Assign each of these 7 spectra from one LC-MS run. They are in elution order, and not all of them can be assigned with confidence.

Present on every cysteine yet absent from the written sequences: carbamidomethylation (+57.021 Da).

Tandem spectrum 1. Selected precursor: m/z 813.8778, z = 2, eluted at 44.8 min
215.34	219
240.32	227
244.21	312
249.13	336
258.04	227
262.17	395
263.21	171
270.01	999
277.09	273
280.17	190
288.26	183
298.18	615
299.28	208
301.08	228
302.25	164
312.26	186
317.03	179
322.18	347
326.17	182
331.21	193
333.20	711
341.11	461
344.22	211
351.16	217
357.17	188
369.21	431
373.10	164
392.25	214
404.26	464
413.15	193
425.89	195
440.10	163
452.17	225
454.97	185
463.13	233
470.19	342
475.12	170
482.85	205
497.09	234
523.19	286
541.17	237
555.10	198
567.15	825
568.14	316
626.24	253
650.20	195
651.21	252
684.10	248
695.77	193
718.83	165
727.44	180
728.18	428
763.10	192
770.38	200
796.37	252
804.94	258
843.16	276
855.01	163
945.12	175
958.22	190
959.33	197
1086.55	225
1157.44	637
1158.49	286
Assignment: GDPVTAQDFEYAWK
Reliability: 99%
Other candidates: -
Peak annotations:
215.34	219	none
240.32	227	none
244.21	312	none
249.13	336	none
258.04	227	none
262.17	395	none
263.21	171	none
270.01	999	b3
277.09	273	none
280.17	190	none
288.26	183	none
298.18	615	none
299.28	208	none
301.08	228	none
302.25	164	none
312.26	186	none
317.03	179	none
322.18	347	none
326.17	182	none
331.21	193	none
333.20	711	y2
341.11	461	a4
344.22	211	none
351.16	217	b4-H2O
357.17	188	none
369.21	431	b4
373.10	164	none
392.25	214	none
404.26	464	y3
413.15	193	none
425.89	195	none
440.10	163	none
452.17	225	b5-H2O
454.97	185	none
463.13	233	none
470.19	342	b5
475.12	170	none
482.85	205	none
497.09	234	none
523.19	286	b6-H2O
541.17	237	b6
555.10	198	none
567.15	825	y4
568.14	316	y4 isotope
626.24	253	none
650.20	195	none
651.21	252	b7-H2O
684.10	248	none
695.77	193	none
718.83	165	none
727.44	180	none
728.18	428	y12^2+
763.10	192	none
770.38	200	none
796.37	252	none
804.94	258	precursor-H2O^2+
843.16	276	y6
855.01	163	none
945.12	175	none
958.22	190	y7
959.33	197	none
1086.55	225	y8
1157.44	637	y9
1158.49	286	y9 isotope

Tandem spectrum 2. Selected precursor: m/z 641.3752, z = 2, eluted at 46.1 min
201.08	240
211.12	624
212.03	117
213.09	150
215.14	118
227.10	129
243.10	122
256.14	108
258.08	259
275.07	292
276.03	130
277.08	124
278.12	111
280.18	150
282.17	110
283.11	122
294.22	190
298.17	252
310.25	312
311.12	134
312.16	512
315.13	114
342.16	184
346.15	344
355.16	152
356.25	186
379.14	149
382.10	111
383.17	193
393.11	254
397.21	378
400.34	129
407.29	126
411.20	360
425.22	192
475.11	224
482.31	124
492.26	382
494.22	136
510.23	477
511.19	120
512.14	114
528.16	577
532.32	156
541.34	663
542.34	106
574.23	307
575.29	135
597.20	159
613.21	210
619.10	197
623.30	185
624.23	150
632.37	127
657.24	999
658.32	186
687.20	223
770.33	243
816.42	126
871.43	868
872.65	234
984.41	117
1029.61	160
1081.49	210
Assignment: SLPITLPVDAQK
Reliability: 99%
Other candidates: -
Peak annotations:
201.08	240	b2
211.12	624	none
212.03	117	none
213.09	150	none
215.14	118	none
227.10	129	none
243.10	122	none
256.14	108	none
258.08	259	y2-NH3
275.07	292	y2
276.03	130	none
277.08	124	none
278.12	111	none
280.18	150	b3-H2O
282.17	110	none
283.11	122	none
294.22	190	none
298.17	252	b3
310.25	312	none
311.12	134	none
312.16	512	none
315.13	114	none
342.16	184	none
346.15	344	y3
355.16	152	none
356.25	186	none
379.14	149	none
382.10	111	none
383.17	193	a4
393.11	254	b4-H2O
397.21	378	none
400.34	129	none
407.29	126	none
411.20	360	b4
425.22	192	none
475.11	224	none
482.31	124	none
492.26	382	none
494.22	136	b5-H2O
510.23	477	none
511.19	120	none
512.14	114	none
528.16	577	none
532.32	156	none
541.34	663	y10^2+
542.34	106	none
574.23	307	none
575.29	135	none
597.20	159	none
613.21	210	none
619.10	197	none
623.30	185	none
624.23	150	none
632.37	127	precursor-H2O^2+
657.24	999	y6
658.32	186	y6 isotope
687.20	223	none
770.33	243	y7
816.42	126	none
871.43	868	y8
872.65	234	none
984.41	117	y9
1029.61	160	none
1081.49	210	y10

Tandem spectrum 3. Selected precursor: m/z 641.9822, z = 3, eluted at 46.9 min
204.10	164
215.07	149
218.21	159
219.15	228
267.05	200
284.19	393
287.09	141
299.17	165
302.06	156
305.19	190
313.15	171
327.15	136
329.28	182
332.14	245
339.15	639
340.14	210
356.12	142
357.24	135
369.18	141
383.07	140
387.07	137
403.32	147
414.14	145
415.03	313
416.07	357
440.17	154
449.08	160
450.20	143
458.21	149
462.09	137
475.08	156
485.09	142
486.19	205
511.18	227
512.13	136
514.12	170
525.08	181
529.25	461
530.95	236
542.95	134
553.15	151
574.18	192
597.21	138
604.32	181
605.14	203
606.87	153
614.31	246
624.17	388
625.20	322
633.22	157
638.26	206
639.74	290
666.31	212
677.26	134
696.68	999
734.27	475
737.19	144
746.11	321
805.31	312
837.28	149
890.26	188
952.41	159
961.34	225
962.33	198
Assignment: EGDMVLAFVASANRDEAK with an M+1 precursor
Reliability: 99%
Other candidates: -
Peak annotations:
204.10	164	none
215.07	149	none
218.21	159	y2
219.15	228	none
267.05	200	none
284.19	393	b3-H2O
287.09	141	none
299.17	165	none
302.06	156	b3
305.19	190	none
313.15	171	none
327.15	136	none
329.28	182	none
332.14	245	none
339.15	639	none
340.14	210	none
356.12	142	none
357.24	135	none
369.18	141	none
383.07	140	none
387.07	137	none
403.32	147	none
414.14	145	none
415.03	313	none
416.07	357	none
440.17	154	none
449.08	160	none
450.20	143	none
458.21	149	none
462.09	137	y4
475.08	156	none
485.09	142	none
486.19	205	none
511.18	227	none
512.13	136	none
514.12	170	b5-H2O
525.08	181	none
529.25	461	none
530.95	236	y10^2+
542.95	134	none
553.15	151	none
574.18	192	none
597.21	138	none
604.32	181	y11^2+
605.14	203	none
606.87	153	none
614.31	246	none
624.17	388	none
625.20	322	none
633.22	157	none
638.26	206	none
639.74	290	y12^2+
666.31	212	none
677.26	134	none
696.68	999	y13^2+
734.27	475	none
737.19	144	none
746.11	321	y14^2+
805.31	312	none
837.28	149	none
890.26	188	y8
952.41	159	none
961.34	225	y9
962.33	198	none

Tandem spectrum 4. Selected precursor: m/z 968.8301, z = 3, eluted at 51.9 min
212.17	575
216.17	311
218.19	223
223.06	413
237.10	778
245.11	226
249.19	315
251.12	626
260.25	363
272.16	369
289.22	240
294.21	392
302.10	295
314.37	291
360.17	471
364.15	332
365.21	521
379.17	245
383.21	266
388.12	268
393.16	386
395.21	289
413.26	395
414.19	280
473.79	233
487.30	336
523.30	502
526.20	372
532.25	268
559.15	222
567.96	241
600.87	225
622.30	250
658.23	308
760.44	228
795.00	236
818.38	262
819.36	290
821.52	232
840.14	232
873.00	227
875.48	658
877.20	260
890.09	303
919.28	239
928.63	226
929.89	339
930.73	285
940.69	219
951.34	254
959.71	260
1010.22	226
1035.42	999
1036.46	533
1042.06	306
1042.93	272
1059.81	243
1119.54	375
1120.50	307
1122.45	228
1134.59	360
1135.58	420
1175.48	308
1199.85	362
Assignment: SYLAEFKPDAVIGTGGYVCGPVVYAAAK with an M+1 precursor
Reliability: 90%
Other candidates: -
Peak annotations:
212.17	575	none
216.17	311	none
218.19	223	y2
223.06	413	a2
237.10	778	none
245.11	226	none
249.19	315	none
251.12	626	b2
260.25	363	none
272.16	369	none
289.22	240	y3
294.21	392	none
302.10	295	none
314.37	291	none
360.17	471	y4
364.15	332	b3
365.21	521	none
379.17	245	none
383.21	266	none
388.12	268	none
393.16	386	none
395.21	289	none
413.26	395	none
414.19	280	none
473.79	233	none
487.30	336	none
523.30	502	y5
526.20	372	b9^2+
532.25	268	none
559.15	222	none
567.96	241	y11^2+
600.87	225	none
622.30	250	y6
658.23	308	none
760.44	228	none
795.00	236	b16-H2O^2+
818.38	262	y8
819.36	290	none
821.52	232	none
840.14	232	none
873.00	227	none
875.48	658	y9
877.20	260	none
890.09	303	none
919.28	239	none
928.63	226	none
929.89	339	none
930.73	285	none
940.69	219	none
951.34	254	none
959.71	260	none
1010.22	226	none
1035.42	999	y10
1036.46	533	y10 isotope
1042.06	306	none
1042.93	272	none
1059.81	243	none
1119.54	375	none
1120.50	307	none
1122.45	228	b10
1134.59	360	y11
1135.58	420	none
1175.48	308	none
1199.85	362	none

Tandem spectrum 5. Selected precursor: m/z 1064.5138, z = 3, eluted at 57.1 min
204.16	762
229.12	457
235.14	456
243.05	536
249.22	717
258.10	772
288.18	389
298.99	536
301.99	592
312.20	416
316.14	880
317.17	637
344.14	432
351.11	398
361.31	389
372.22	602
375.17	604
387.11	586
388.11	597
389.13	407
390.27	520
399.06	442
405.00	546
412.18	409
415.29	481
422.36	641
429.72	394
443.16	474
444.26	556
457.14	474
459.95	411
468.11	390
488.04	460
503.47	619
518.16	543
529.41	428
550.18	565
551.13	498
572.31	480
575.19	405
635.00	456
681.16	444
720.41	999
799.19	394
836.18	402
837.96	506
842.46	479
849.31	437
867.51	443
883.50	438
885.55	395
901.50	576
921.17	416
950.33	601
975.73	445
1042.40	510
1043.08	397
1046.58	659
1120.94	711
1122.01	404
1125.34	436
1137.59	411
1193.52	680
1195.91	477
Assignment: FSVAMVTDVGGVDDKSFNQSAWEGIQAFGK with an M+1 precursor
Reliability: 90%
Other candidates: -
Peak annotations:
204.16	762	y2
229.12	457	none
235.14	456	b2
243.05	536	none
249.22	717	none
258.10	772	none
288.18	389	none
298.99	536	none
301.99	592	none
312.20	416	none
316.14	880	none
317.17	637	none
344.14	432	none
351.11	398	y3
361.31	389	none
372.22	602	none
375.17	604	none
387.11	586	none
388.11	597	none
389.13	407	none
390.27	520	none
399.06	442	none
405.00	546	b4
412.18	409	none
415.29	481	none
422.36	641	y4
429.72	394	none
443.16	474	none
444.26	556	none
457.14	474	none
459.95	411	none
468.11	390	none
488.04	460	none
503.47	619	none
518.16	543	none
529.41	428	none
550.18	565	y5
551.13	498	none
572.31	480	none
575.19	405	none
635.00	456	none
681.16	444	none
720.41	999	y7
799.19	394	none
836.18	402	none
837.96	506	none
842.46	479	none
849.31	437	y8
867.51	443	none
883.50	438	none
885.55	395	none
901.50	576	none
921.17	416	none
950.33	601	b9
975.73	445	none
1042.40	510	none
1043.08	397	b20^2+
1046.58	659	none
1120.94	711	y21^2+
1122.01	404	none
1125.34	436	none
1137.59	411	none
1193.52	680	y11
1195.91	477	none

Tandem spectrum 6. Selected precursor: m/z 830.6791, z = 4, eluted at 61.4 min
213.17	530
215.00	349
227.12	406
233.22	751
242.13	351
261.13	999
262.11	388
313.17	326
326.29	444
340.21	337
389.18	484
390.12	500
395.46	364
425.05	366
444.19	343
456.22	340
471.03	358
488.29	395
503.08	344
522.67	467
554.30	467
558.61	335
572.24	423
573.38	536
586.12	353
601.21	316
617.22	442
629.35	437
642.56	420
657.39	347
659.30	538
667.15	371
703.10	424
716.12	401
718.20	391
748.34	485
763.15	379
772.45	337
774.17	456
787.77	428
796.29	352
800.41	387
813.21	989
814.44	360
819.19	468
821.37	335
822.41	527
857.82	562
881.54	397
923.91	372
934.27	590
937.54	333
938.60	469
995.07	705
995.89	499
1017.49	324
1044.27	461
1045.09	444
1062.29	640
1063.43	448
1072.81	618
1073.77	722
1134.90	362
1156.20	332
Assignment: IFLAGDAAHIHFPAGGQGLNVGLQDAMNLGWK with an M+1 precursor
Reliability: 75%
Other candidates: IFLAGDAAHIHFPAGGQGLN(deam)VGLQDAMNLGWK (prob. 5%); another sequence or form (prob. 20%)
A deamidated peptide is hard to tell from a heavier isotope of the unmodified one.
Peak annotations, taking the likeliest candidate:
213.17	530	none
215.00	349	none
227.12	406	none
233.22	751	none
242.13	351	none
261.13	999	b2
262.11	388	none
313.17	326	none
326.29	444	none
340.21	337	none
389.18	484	none
390.12	500	y3
395.46	364	none
425.05	366	none
444.19	343	none
456.22	340	none
471.03	358	none
488.29	395	none
503.08	344	y4
522.67	467	none
554.30	467	none
558.61	335	none
572.24	423	none
573.38	536	none
586.12	353	none
601.21	316	none
617.22	442	y5 or b6
629.35	437	none
642.56	420	none
657.39	347	none
659.30	538	none
667.15	371	none
703.10	424	none
716.12	401	none
718.20	391	none
748.34	485	y6
763.15	379	none
772.45	337	none
774.17	456	none
787.77	428	none
796.29	352	none
800.41	387	none
813.21	989	none
814.44	360	none
819.19	468	y7
821.37	335	none
822.41	527	none
857.82	562	none
881.54	397	none
923.91	372	none
934.27	590	y8
937.54	333	b19^2+
938.60	469	none
995.07	705	none
995.89	499	none
1017.49	324	none
1044.27	461	b21^2+
1045.09	444	none
1062.29	640	y9
1063.43	448	y9 isotope
1072.81	618	b22^2+
1073.77	722	none
1134.90	362	none
1156.20	332	none

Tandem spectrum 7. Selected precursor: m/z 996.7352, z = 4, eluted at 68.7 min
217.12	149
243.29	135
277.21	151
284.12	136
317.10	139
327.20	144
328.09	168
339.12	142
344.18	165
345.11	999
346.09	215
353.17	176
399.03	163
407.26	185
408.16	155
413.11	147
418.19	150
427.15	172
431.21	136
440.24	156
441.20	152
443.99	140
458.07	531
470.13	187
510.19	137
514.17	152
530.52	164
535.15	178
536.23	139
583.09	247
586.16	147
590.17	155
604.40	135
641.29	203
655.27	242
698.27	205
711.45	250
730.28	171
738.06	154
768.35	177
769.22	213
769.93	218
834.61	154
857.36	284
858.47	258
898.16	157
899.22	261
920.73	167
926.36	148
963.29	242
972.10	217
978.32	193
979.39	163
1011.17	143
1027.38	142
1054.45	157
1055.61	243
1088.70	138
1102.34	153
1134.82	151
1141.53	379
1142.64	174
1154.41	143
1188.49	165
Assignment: SEQLPGVAEEFLETDAPVFWAQQGLVNEEAYQM(ox)LK with an M+1 precursor
Reliability: 85%
Other candidates: another sequence or form (prob. 15%)
Peak annotations:
217.12	149	b2
243.29	135	none
277.21	151	none
284.12	136	none
317.10	139	a3
327.20	144	none
328.09	168	b3-NH3
339.12	142	none
344.18	165	none
345.11	999	b3
346.09	215	none
353.17	176	none
399.03	163	none
407.26	185	y3
408.16	155	none
413.11	147	none
418.19	150	none
427.15	172	none
431.21	136	none
440.24	156	b4-H2O
441.20	152	none
443.99	140	none
458.07	531	b4
470.13	187	none
510.19	137	none
514.17	152	none
530.52	164	none
535.15	178	y4
536.23	139	none
583.09	247	none
586.16	147	none
590.17	155	none
604.40	135	none
641.29	203	none
655.27	242	none
698.27	205	y5
711.45	250	b7
730.28	171	none
738.06	154	none
768.35	177	none
769.22	213	y6
769.93	218	y13^2+
834.61	154	none
857.36	284	none
858.47	258	none
898.16	157	none
899.22	261	none
920.73	167	none
926.36	148	none
963.29	242	none
972.10	217	none
978.32	193	none
979.39	163	none
1011.17	143	none
1027.38	142	y8
1054.45	157	none
1055.61	243	none
1088.70	138	none
1102.34	153	none
1134.82	151	none
1141.53	379	y9
1142.64	174	y9 isotope
1154.41	143	none
1188.49	165	none

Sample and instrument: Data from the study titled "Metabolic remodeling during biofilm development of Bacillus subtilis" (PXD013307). Taxon: Bacillus subtilis subsp. subtilis NCIB 3610 = ATCC 6051 = DSM 10. Recorded for this sample: strain: NCIB 3610; material: pellicle biofilm cells; time: 32 h. The peptides result from digestion with trypsin. Tandem mass spectra were obtained by HCD. Fragment m/z values are accurate only to about 0.5.